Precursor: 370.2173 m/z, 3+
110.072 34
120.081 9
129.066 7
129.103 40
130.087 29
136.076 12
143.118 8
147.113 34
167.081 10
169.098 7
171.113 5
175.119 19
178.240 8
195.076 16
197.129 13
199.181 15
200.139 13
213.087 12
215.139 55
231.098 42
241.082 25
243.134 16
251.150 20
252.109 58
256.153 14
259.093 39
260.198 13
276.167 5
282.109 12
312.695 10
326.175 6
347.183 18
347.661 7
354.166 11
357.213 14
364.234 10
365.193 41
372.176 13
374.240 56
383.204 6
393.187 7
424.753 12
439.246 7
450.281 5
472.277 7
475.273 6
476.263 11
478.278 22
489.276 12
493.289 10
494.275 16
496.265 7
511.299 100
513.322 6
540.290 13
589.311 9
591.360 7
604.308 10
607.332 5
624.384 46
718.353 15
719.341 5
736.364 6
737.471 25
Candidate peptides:
  IEELIHNLK (very strong)
Mods: none
Formula: C50H85N13O15
Calculated monoisotopic mass: 1107.6288 Da
Precursor mass error: +1.1 ppm
Intensity explained: 71%
Cleavages seen: 7 of 8
Peak labels: 511.299 is y4, 252.109 is HN internal, 374.240 is y3, 215.139 is a2, 624.384 is y5, 231.098 is EE-CO internal, 365.193 is IHN internal, 129.103 is y1-H2O, 259.093 is EE internal, 147.113 is y1, 110.072 is imm. H, 130.087 is y1-NH3, 737.471 is y6, 241.082 is EE-H2O internal, 478.278 is LIHN internal, 251.150 is IH internal, 494.275 is y4-NH3, 243.134 is b2, 256.153 is y4++, 357.213 is y3-NH3, 372.176 is b3, 260.198 is y2, 489.276 is y8-H2O++, 424.753 is y7-H2O++, 354.166 is b3-H2O, 364.234 is LIH internal, 312.695 is y5++, 493.289 is y4-H2O

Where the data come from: The specimen is from Moorella thermoacetica ATCC 39073. Proteomics of the Moorella thermoacetica-CdS photosynthetic biohybrid system, aiming to clarify electron transport, CO2 fixation and energy production. The sample: strain: ATCC 39073. The proteins were cleaved with trypsin. Acquisition: HCD on Orbitrap Fusion Lumos.